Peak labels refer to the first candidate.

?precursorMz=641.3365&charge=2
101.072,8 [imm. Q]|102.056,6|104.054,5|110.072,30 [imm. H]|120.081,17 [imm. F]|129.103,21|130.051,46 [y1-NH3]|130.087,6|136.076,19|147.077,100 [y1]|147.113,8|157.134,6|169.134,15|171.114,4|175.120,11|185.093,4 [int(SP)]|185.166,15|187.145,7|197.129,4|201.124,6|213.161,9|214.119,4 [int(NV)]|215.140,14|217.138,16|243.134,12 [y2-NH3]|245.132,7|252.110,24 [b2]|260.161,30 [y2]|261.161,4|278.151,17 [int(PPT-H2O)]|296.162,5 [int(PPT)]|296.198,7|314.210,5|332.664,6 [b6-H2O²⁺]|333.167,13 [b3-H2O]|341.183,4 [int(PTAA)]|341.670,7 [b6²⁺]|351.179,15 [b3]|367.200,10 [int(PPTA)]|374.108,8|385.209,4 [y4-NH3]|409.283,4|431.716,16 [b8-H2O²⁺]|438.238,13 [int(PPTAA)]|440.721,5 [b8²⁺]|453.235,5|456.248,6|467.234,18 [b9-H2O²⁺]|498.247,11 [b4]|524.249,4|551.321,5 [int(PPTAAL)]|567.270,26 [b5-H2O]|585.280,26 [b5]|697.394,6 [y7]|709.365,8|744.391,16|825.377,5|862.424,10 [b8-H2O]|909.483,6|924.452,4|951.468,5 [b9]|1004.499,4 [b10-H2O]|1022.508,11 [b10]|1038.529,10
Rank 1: HNVFSPPTAALQ (0.99)
Modified residues: none | Monoisotopic mass: 1280.6513 Da | Precursor error: +5.5 ppm | Bond coverage: 9 of 11 | Specificity: one end was not made by the enzyme

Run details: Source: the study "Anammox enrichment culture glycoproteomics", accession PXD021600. The study covers Candidatus Kuenenia stuttgartensis and Candidatus Brocadia sapporoensis. Recorded for this sample: material: enrichment culture biomass. Proteolytic enzyme: trypsin. Precursors were fragmented using HCD; instrument: Q Exactive.